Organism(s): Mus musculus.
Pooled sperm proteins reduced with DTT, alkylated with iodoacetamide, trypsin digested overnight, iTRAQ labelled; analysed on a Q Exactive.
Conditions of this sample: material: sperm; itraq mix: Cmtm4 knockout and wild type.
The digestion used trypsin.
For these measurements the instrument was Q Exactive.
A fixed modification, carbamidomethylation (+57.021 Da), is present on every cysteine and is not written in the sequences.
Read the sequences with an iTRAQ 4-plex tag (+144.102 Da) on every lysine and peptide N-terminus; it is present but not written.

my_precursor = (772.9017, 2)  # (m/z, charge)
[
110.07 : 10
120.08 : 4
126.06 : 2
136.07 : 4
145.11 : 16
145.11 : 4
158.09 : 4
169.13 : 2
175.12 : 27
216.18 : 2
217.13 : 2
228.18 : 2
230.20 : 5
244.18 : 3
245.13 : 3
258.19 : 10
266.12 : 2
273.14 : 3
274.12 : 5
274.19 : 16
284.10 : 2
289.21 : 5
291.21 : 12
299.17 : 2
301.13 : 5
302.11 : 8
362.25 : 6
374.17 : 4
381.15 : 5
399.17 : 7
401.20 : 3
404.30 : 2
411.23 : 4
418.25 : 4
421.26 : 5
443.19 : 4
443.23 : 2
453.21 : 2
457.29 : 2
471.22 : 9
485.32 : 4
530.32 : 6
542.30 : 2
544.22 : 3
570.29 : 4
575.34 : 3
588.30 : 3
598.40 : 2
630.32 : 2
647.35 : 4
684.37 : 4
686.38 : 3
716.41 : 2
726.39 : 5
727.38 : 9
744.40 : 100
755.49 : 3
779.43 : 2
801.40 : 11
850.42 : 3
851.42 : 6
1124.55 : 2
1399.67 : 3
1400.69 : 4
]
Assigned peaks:
mz,ion
175.12,y1
274.19,y2
647.35,y5
744.40,y6
1124.55,y9
258.19,b1
421.26,b2
686.38,b4
801.40,b5
401.20,b5(2+)
158.09,y1-NH3
630.32,y5-NH3
726.39,y6-H2O
727.38,y6-NH3
230.20,a1
530.32,a3
217.13,int(PF-CO)
245.13,int(PF)
266.12,int(HQ)
273.14,int(YH-CO)
301.13,int(YH)
374.17,int(PFE)
381.15,int(HQD)
471.22,int(PPFE)
544.22,int(YHQD)
570.29,int(PPFEV)
110.07,H immonium
120.08,F immonium
136.07,Y immonium
145.11,tag ion
Peptide call: LYHQDPPFEVR (prob. 99%)
Calculated mass: 1543.7905 Da | Mass error: -1.1 ppm | Intensity explained: 70% | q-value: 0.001 | Precursor neutral mass: 1543.789 Da | Order taken from the database: H3-Q4, P7-E9